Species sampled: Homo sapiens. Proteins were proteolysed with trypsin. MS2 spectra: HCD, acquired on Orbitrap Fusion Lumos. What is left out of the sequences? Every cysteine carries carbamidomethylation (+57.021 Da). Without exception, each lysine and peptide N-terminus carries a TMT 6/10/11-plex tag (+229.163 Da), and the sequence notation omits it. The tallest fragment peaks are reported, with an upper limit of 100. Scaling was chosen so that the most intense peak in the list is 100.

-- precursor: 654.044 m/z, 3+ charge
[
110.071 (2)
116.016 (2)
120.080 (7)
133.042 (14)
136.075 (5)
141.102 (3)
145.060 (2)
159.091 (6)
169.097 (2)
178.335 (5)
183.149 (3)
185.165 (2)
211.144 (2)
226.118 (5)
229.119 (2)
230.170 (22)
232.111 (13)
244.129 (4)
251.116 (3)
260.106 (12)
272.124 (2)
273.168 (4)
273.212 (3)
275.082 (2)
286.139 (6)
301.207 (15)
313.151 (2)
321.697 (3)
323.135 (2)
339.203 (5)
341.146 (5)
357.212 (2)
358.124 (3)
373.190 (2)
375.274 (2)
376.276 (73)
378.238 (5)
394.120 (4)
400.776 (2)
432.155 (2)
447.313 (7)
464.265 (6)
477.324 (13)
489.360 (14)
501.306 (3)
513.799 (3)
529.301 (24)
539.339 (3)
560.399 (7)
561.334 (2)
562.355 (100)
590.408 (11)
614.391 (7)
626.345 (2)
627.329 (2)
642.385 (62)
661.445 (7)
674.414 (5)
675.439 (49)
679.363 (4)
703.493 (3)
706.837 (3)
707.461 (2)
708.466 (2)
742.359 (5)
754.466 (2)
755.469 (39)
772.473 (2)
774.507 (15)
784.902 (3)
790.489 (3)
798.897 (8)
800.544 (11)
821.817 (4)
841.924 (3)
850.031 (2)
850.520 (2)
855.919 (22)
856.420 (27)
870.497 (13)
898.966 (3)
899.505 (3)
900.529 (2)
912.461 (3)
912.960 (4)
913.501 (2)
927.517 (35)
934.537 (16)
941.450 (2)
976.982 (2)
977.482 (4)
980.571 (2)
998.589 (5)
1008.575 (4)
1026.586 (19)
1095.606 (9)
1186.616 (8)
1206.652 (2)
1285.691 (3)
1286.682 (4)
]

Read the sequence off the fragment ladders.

Neutral mass 1959.110 Da (precursor m/z 654.044, 3+).

y ladder, read from the C-terminal end, beginning with water plus a proton (19.018):
y1 376.276: +357.258 = K(+229.16)
y2 562.355: +186.079 = W
y3 675.439: +113.084 = L/I
y4 774.507: +99.068 = V
y5 934.537: +160.030 = C(+57.02)
MH+ minus the last y ion: 1025.58 = an unassigned stretch

b series, read from the N-terminus, starting from a proton (1.007):
b1 301.207: +300.200 = A with the terminal +229.16
b3 529.301: +228.094 = a gap that fits D + L/I, or E + V, or M + P, or N + N (order open)
b4 642.385: +113.084 = L/I
b5 755.469: +113.084 = L/I
b6 870.497: +115.028 = maybe D
b7 927.517: +57.020 = G
b8 1026.586: +99.069 = V
b9 1186.616: +160.030 = C(+57.02)
b10 1285.691: +99.075 = V
From the last b ion to the whole peptide (MH+ - H2O): 656.42 = an unassigned stretch

Sequence with mass gaps: A(228.094 Da)LL(115.028 Da)GVCVLWK. L = Leu or Ile.

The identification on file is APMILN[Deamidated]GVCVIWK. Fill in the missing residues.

The gap of 228.094 is PM, calculated 228.093.
The gap of 115.028 is N[Deamidated], calculated 115.027.
The peptide's calculated mass is 1959.109 Da.

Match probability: 0.99
Ion assignments: 562.355 y2, 376.276 y1, 642.385 b4, 675.439 y3, 755.469 b5, 927.517 b7, 529.301 b3, 230.170 whole tag, 1026.586 b8, 934.537 y5, 774.507 y4, 301.207 b1, 133.042 imm C(cam), 232.111 VC-CO internal, 870.497 b6, 260.106 VC internal, 1186.616 b9, 614.391 a4, 159.091 imm W, 286.139 LN[Deamidated]G internal, 998.589 a8, 273.168 y2-NH3^2, 1008.575 b8-H2O, 501.306 a3, 1285.691 b10, 273.212 a1, 373.190 CVI internal, 229.119 LN[Deamidated] internal, 272.124 N[Deamidated]GV internal, 432.155 N[Deamidated]GVC internal